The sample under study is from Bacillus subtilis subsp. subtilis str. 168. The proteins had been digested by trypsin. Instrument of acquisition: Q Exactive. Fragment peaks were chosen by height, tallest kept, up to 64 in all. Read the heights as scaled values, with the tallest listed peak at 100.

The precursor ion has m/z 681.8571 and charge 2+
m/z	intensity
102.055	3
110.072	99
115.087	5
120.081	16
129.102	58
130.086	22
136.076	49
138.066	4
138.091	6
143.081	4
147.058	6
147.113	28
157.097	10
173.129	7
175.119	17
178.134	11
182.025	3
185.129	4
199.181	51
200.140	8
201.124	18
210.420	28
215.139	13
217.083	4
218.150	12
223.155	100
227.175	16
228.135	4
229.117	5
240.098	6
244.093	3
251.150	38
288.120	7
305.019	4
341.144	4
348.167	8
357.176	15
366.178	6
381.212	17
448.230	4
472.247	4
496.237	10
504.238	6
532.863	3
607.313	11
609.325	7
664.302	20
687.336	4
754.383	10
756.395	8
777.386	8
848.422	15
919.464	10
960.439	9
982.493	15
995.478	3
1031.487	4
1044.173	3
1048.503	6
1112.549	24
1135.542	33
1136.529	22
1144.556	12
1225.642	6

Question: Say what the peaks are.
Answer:
mz,ion
147.113,y1 +K
218.150,y2 +A
381.212,y3 +Y
496.237,y4 +D
609.325,y5 +L
756.395,y6 +F
1112.549,y9 +DQL
1225.642,y10 +I
251.150,b2 +HI
366.178,b3 +D
607.313,b5 +QL
754.383,b6 +F
982.493,b8 +LD
129.102,y1-H2O
130.086,y1-NH3
200.140,y2-H2O
201.124,y2-NH3
348.167,b3-H2O
223.155,a2
229.117,internal ID
244.093,internal DQ
357.176,internal IDQ
110.072,imm(H)
120.081,imm(F)
136.076,imm(Y)

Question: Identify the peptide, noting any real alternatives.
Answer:
1) HIDQLFLDYAK: very strong, 99%

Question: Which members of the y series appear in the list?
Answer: y1, y2, y3, y4, y5, y6, y9 and y10.

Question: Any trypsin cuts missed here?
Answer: None present.

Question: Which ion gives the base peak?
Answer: What appears at m/z 223.155 is a2, namely the first 2 residues (HI), charge 1+, minus CO.